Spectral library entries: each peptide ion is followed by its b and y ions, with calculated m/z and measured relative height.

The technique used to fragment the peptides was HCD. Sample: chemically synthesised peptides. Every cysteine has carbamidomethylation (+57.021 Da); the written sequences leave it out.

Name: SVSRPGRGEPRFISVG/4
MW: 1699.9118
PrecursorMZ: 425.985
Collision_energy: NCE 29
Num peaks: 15
175.108 2 y2
187.108 6 b2
393.883 3 b11+++
399.222 1 b8++
442.906 6 b12+++
463.744 7 b9++
480.600 17 b13+++
481.259 3 y9++
505.611 100 y14+++
509.611 72 b14+++
538.634 22 y15+++
542.634 7 b15+++
636.346 5 y12++
763.913 1 b14++
775.446 3 y7

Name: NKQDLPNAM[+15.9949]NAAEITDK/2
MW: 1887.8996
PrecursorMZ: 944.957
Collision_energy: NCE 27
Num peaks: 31
147.113 6 y1
243.145 19 b2
262.140 8 y2
363.187 27 y3
371.204 19 b3
476.271 16 y4
486.231 28 b4
599.315 60 b5
605.314 11 y5
645.803 4 y12++
676.351 7 y6
696.367 3 b6
702.345 4 y13++
707.325 3 b13++
747.388 6 y7
810.410 5 b7
823.888 7 y15++
861.431 7 y8
871.904 4 b16++
881.448 5 b8
1008.467 6 y9
1079.504 5 y10
1193.547 6 y11
1213.563 3 b11
1284.600 4 b12
1290.599 100 y12
1403.683 16 y13
1413.643 8 b13
1518.710 13 y14
1526.727 6 b14
1646.769 6 y15

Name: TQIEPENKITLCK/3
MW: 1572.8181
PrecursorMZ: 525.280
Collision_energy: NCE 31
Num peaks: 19
147.113 7 y1
230.114 43 b2
307.143 11 y2
343.198 4 b3
420.228 5 y3
438.752 5 y7++
472.240 2 b4
521.275 17 y4
551.800 100 y9++
616.321 9 y10++
634.348 12 b11++
634.359 12 y5
672.863 30 y11++
736.893 1 y12++
762.454 2 y6
876.497 6 y7
1005.540 3 y8
1102.593 19 y9
1231.635 1 y10

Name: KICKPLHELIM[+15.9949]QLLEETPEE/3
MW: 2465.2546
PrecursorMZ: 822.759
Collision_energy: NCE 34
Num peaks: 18
148.060 32 y1
242.186 4 b2
277.103 8 y2
374.156 100 y3
402.217 2 b3
475.203 8 y4
530.312 5 b4
560.321 5 b9++
616.863 4 b10++
690.381 8 b11++
754.410 22 b12++
810.952 26 b13++
867.494 10 b14++
877.508 4 b7
932.015 11 b15++
996.536 6 b16++
1006.550 5 b8
1047.060 5 b17++

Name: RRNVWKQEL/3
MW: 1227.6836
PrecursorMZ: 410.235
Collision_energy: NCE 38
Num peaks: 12
132.102 61 y1
157.108 16 b2++
214.130 32 b3++
263.664 19 b4++
313.210 7 b2
356.704 58 b5++
420.751 100 b6++
484.780 37 b7++
526.321 13 b4
549.302 7 b8++
712.400 30 b5
840.495 6 b6

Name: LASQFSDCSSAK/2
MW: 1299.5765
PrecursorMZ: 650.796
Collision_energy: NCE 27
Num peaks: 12
147.113 17 y1
185.128 44 b2
218.150 7 y2
400.219 9 b4
515.219 9 y9++
558.735 21 y10++
594.253 9 y11++
667.272 18 y6
754.304 63 y7
901.372 100 y8
1029.431 13 y9
1116.463 48 y10

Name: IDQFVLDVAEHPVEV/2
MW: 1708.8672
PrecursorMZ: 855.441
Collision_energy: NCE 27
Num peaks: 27
229.118 21 b2
247.129 3 y2
357.177 58 b3
443.250 23 y4
504.245 36 b4
580.309 15 y5
603.314 41 b5
634.320 2 b11++
682.846 3 b12++
709.352 11 y6
716.398 9 b6
732.380 15 b13++
741.385 7 y13++
780.389 45 y7
796.901 2 b14++
831.425 7 b7
879.457 22 y8
930.493 6 b8
994.484 58 y9
1001.530 2 b9
1107.568 100 y10
1130.573 1 b10
1206.636 47 y11
1267.632 5 b11
1353.705 24 y12
1463.753 4 b13
1481.763 2 y13

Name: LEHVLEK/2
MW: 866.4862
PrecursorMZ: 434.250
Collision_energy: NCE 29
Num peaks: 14
147.113 44 y1
240.134 9 b4++
243.134 28 b2
276.155 16 y2
313.187 100 y5++
377.708 19 y6++
380.193 44 b3
389.239 44 y3
479.261 51 b4
488.308 34 y4
592.345 13 b5
625.367 88 y5
721.388 10 b6
754.409 44 y6

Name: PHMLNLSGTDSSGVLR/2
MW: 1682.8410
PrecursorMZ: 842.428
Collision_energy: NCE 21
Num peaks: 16
235.119 100 b2
366.159 36 b3
479.243 15 b4
593.286 19 b5
618.357 16 y6
706.370 54 b6
793.403 18 b7
793.901 61 y15++
834.432 73 y8
891.453 57 y9
978.485 91 y10
1066.499 31 b10
1091.569 15 y11
1205.612 18 y12
1318.696 19 y13
1449.737 47 y14

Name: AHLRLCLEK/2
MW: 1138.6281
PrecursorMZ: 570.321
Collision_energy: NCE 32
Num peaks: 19
147.113 100 y1
209.103 82 b2
276.155 22 y2
322.187 16 b3
376.205 53 b6++
389.239 18 y3
432.747 36 b7++
466.273 4 y7++
478.288 14 b4
497.269 68 b8++
534.803 55 y8++
549.270 10 y4
591.373 5 b5
662.354 6 y5
751.403 33 b6
818.455 18 y6
864.487 41 b7
931.539 64 y7
993.530 100 b8

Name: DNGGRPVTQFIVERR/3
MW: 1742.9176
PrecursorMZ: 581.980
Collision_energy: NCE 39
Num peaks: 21
166.114 49 y2++
175.119 100 y1
230.077 15 b2
280.169 8 y4++
331.220 10 y2
336.711 6 y5++
410.245 10 y6++
460.263 10 y3
463.228 5 b9++
500.221 11 b5
524.799 11 y8++
559.331 16 y4
574.333 8 y9++
622.859 60 y10++
672.415 8 y5
797.390 9 b8
819.484 9 y6
925.449 21 b9
947.542 5 y7
1072.517 8 b10
1185.601 4 b11

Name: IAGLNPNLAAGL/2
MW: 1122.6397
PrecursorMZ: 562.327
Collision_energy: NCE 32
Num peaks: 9
132.102 100 y1
185.128 14 b2
189.123 59 y2
242.150 18 b3
260.160 12 y3
469.277 9 b5
680.373 24 b7
793.457 20 b8
992.552 11 b11

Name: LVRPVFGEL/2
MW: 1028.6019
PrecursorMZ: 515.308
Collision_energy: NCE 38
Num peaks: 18
132.102 89 y1
213.160 8 b2
233.660 1 b4++
261.145 3 y2
283.195 1 b5++
318.166 2 y3
356.729 2 b6++
369.261 62 b3
385.240 3 b7++
465.234 2 y4
466.314 6 b4
565.382 68 b5
661.356 2 y6
712.450 34 b6
769.472 100 b7
817.457 24 y7
898.515 73 b8
916.525 8 y8